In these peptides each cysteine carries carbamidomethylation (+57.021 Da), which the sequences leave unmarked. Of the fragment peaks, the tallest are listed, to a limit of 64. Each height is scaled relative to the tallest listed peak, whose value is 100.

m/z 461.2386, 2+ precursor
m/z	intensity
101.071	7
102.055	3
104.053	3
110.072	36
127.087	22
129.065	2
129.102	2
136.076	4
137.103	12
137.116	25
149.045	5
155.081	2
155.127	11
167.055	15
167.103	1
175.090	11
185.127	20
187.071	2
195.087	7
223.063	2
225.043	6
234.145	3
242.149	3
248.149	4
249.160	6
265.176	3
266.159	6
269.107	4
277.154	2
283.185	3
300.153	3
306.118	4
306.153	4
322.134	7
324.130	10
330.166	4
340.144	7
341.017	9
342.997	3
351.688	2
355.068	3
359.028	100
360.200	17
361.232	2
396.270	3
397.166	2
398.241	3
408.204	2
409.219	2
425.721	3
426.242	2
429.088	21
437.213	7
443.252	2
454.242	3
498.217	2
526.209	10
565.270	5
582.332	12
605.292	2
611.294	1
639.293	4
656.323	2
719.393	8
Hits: {"AMHGELQK[Label:13C(6)15N(2)]": "99%"}
Modified residues: a heavy SILAC label on K8 | Precursor mass error: -0.3 ppm | Protein's organism: Homo sapiens | Precursor neutral mass: 920.463 Da
What each peak is: Q immonium (101.071), E immonium (102.055), M immonium (104.053), H immonium (110.072), y1-H2O+ (137.116), y1+ (155.127), a2+ (175.090), y2-H2O+ (265.176), y2-NH3+ (266.159), y2+ (283.185), internal-GEL (300.153), internal-HGE-H2O (306.118), b3-H2O+ (322.134), internal-HGE (324.130), b3+ (340.144), y6-NH3++ (351.688), y6++ (360.200), y3+ (396.270), b4+ (397.166), y7++ (425.721), internal-HGEL (437.213), a5+ (498.217), b5+ (526.209), y5+ (582.332), a6+ (611.294), b6+ (639.293), y6+ (719.393)

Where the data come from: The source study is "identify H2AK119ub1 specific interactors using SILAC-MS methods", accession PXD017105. The sample material stems from Homo sapiens. Experimental condition: strain: HEK293T; material: nuclear extract pull-down; extract: mononucleosome pull-down, in-gel digest; bait: H2AK119ub1 mononucleosome and unmodified H2A mononucleosome mixed. The proteins underwent trypsin digestion. Instrument: Q Exactive (fragmentation by HCD).